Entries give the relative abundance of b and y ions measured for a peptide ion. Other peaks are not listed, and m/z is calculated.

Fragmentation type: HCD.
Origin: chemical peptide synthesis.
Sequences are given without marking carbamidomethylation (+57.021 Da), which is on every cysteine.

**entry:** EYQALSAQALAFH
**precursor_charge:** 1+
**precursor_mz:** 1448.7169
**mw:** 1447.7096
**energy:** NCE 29
M/Z        rel. int.  Annotation
156.077    28         y1
303.145    29         y2
374.182    34         y3
421.172    18         b3
487.266    44         y4
492.209    41         b4
558.303    62         y5
605.293    44         b5
686.362    39         y6
692.325    26         b6
757.399    37         y7
763.362    20         b7
844.431    52         y8
891.421    32         b8
957.515    19         y9
962.458    100        b9
1028.552   20         y10
1075.542   40         b10
1146.579   42         b11
1156.611   8          y11
1293.647   18         b12
1319.674   6          y12
$$$$

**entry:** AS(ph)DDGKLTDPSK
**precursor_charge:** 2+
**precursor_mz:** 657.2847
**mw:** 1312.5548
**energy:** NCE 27
M/Z        rel. int.  Annotation
147.113    7          y1
234.145    6          y2
331.198    100        y3
423.240    3          y8++
446.225    4          y4
480.753    9          y9++
538.267    3          y10++
547.272    7          y5
621.766    1          y11++
660.356    13         y6
788.451    2          y7
845.473    8          y8
960.500    3          y9
983.372    5          b9
$$$$

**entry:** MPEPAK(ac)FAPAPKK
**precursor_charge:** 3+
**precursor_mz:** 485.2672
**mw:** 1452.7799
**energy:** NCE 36
M/Z        rel. int.  Annotation
147.113    20         y1
229.101    2          b2
270.679    13         y5++
275.208    14         y2
348.673    12         b6++
358.143    22         b3
372.261    100        y3
443.298    19         y4
526.233    12         b5
540.350    86         y5
548.829    15         y10++
611.388    21         y6
696.339    42         b6
758.456    19         y7
843.407    13         b7
928.561    7          y8
999.599    5          y9
1096.651   13         y10
$$$$

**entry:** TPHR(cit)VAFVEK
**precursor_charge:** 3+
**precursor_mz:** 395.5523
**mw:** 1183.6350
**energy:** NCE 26
M/Z        rel. int.  Annotation
147.113    31         y1
188.116    5          y3++
199.108    5          b2
261.650    19         y4++
276.155    50         y2
296.664    9          b5++
297.168    7          y5++
332.182    5          b6++
336.167    8          b3
346.703    3          y6++
375.224    68         y3
493.252    11         b4
493.775    14         y8++
522.292    100        y4
542.301    34         y9++
592.320    16         b5
593.329    73         y5
663.357    9          b6
692.398    17         y6
810.426    3          b7
849.483    4          y7
$$$$